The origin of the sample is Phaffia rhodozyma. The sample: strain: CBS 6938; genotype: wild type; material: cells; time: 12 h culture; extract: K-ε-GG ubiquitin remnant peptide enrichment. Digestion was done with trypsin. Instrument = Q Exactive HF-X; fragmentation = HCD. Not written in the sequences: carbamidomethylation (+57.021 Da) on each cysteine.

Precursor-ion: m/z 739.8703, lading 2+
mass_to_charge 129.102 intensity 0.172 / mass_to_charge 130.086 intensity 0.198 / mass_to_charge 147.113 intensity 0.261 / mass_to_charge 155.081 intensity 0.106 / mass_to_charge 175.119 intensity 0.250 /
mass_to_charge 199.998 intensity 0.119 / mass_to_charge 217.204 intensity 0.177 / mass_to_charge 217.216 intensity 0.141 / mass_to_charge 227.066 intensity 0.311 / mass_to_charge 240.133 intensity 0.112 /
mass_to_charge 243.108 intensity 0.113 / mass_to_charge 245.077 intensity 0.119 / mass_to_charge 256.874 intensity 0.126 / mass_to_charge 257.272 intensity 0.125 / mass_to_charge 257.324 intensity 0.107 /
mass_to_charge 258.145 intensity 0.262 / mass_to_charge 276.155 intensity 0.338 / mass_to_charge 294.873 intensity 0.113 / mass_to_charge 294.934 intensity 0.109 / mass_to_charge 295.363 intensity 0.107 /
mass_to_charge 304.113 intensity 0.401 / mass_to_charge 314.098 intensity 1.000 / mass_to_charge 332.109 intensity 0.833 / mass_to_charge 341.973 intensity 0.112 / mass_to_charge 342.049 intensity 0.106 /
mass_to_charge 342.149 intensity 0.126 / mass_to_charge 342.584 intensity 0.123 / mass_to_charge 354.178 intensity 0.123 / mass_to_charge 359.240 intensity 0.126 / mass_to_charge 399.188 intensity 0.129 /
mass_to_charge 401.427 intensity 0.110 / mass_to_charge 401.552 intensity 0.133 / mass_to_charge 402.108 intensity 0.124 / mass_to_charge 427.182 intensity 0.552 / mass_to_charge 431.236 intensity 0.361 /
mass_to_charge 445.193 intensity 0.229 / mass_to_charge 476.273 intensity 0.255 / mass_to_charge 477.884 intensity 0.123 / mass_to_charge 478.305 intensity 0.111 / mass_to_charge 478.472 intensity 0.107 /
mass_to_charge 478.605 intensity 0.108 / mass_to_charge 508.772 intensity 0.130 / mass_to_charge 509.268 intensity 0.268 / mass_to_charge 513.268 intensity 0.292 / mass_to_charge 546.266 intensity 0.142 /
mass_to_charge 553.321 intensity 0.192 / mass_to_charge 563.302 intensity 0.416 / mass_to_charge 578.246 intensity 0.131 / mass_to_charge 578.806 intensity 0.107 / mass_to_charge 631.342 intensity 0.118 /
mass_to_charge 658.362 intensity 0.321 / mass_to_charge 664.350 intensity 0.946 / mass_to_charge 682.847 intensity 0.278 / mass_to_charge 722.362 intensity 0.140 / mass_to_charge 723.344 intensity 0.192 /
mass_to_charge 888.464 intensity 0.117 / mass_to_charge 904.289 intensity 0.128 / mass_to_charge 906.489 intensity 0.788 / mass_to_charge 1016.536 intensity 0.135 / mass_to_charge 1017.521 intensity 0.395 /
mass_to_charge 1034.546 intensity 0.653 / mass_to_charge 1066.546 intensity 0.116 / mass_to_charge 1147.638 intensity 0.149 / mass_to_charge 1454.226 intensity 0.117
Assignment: (ac)-SDSLQK(gg)TSSIEK, secure
Modified residues: acetylation on the N-terminus and a diglycine remnant of ubiquitin on K6 | Bonds covered: 9 of 11 | Source protein: Permease of the major facilitator superfamily (A0A0F7SM23) | Taxon: Phaffia rhodozyma | Order not shown by the fragments: S1-D2, S9-I10
Fragment annotation: 147.113: y1+; 276.155: y2+; 476.273: y4+; 563.302: y5+; 664.350: y6+; 906.489: y7+; 1034.546: y8+; 1147.638: y9+; 245.077: b2+; 332.109: b3+; 445.193: b4+; 129.102: y1-H2O+; 130.086: y1-NH3+; 258.145: y2-H2O+; 1016.536: y8-H2O+; 1017.521: y8-NH3+; 508.772: y8-H2O++; 509.268: y8-NH3++; 227.066: b2-H2O+; 314.098: b3-H2O+; 427.182: b4-H2O+; 399.188: b6-H2O++; 304.113: a3+